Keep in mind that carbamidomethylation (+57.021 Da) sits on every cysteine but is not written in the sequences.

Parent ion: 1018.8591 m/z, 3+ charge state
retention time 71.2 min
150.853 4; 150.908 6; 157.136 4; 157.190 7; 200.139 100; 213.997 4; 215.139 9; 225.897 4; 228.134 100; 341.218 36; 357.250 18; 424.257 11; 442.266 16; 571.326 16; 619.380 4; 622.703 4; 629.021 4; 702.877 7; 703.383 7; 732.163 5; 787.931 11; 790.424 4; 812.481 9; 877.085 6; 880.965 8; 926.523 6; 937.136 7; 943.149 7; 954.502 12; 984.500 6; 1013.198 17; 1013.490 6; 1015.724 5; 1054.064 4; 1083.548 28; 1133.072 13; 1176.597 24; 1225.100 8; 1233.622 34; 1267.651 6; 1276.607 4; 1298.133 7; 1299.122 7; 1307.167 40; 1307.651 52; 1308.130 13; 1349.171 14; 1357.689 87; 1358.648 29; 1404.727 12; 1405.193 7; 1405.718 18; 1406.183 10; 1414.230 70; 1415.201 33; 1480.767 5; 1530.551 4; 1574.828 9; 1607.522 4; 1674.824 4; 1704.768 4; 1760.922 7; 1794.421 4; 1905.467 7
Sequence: NIITFNSVEEFWGIHNNINPASSLPIK [confident, 99%]
Formula: C140H212N36O41; Calculated monoisotopic mass: 3053.5611 Da; Share of listed intensity explained: 73%; Backbone bonds with an ion: 14 of 26; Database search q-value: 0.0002; Measured neutral mass: 3053.555 Da; Order not shown by the fragments: N1-I2, G13-I14, H15-I18, P20-L24, P25-K27
What each peak is: 357.25 -> y_3 | 812.48 -> y_8 | 926.52 -> y_9 | 702.88 -> y_13²⁺ | 787.93 -> y_15²⁺ | 1760.92 -> y_16 | 880.97 -> y_16²⁺ | 954.50 -> y_17²⁺ | 1083.55 -> y_19²⁺ | 1133.07 -> y_20²⁺ | 1176.60 -> y_21²⁺ | 1233.62 -> y_22²⁺ | 1307.17 -> y_23²⁺ | 1357.69 -> y_24²⁺ | 1414.23 -> y_25²⁺ | 943.15 -> y_25³⁺ | 228.13 -> b_2 | 341.22 -> b_3 | 442.27 -> b_4 | 703.38 -> b_6 | 790.42 -> b_7 | 1225.10 -> y_22-NH3²⁺ | 1298.13 -> y_23-H2O²⁺ | 1349.17 -> y_24-NH3²⁺ | 1405.19 -> y_25-H2O²⁺ | 1405.72 -> y_25-NH3²⁺ | 424.26 -> b_4-H2O | 571.33 -> b_5-H2O | 1276.61 -> b_11-H2O | 200.14 -> a_2 | 1013.20 -> precursor-NH3³⁺ | 215.14 -> internal-IT

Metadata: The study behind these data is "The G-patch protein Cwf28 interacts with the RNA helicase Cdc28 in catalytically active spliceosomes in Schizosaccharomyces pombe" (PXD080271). Source organism: Schizosaccharomyces pombe. The study asks which proteins associate with the essential fission yeast G-patch protein Cwf28, to place it within the spliceosome. Native Cwf28-containing complexes were isolated by tandem affinity purification from a TAP-tagged strain and identified by LC-MS/MS. Two biological replicates were each measured in technical duplicate, with no control pulldown. Recorded for this sample: strain: h- cwf28-TAP::KanMX4; genotype: Cwf28 C-terminally TAP-tagged; material: tandem affinity purification eluate from cells; treatment: bait: Cwf28-TAP; medium: YE + 5S, 32 °C; extract: tandem affinity purification, tryptic digest. The proteins had been digested by trypsin. Instrument: LTQ Orbitrap Elite (fragmentation by HCD).